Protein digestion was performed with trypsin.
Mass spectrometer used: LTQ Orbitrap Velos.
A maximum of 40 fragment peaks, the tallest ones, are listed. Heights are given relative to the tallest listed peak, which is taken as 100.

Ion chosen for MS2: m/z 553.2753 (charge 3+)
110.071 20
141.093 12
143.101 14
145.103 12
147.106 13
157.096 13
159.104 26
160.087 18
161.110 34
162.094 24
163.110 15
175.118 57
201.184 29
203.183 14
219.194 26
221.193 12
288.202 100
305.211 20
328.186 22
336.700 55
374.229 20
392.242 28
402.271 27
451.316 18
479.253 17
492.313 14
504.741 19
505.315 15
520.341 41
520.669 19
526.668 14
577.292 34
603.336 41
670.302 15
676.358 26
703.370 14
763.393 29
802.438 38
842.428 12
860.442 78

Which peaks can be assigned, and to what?
288.202 = y2, 860.442 = y8, 175.118 = y1, 603.336 = b3-H3PO4, 577.292 = y5, 763.393 = y7, 392.242 = b1, 676.358 = y6, 305.211 = tag ion, 479.253 = y9(2+), 492.313 = a2, 842.428 = y8-H2O

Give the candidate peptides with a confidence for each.
[iTRAQ8plex]-SQT[Phospho]PPSVSSDIR
Est. probability: 95%
Alternative assignments: none found

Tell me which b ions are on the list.
b1.

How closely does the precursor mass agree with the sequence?
By calculation the m/z is 553.2748, which means an error of +0.8 ppm.

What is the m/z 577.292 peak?
m/z 577.292: y5, the last 5 residues (SSDIR), charge 1+.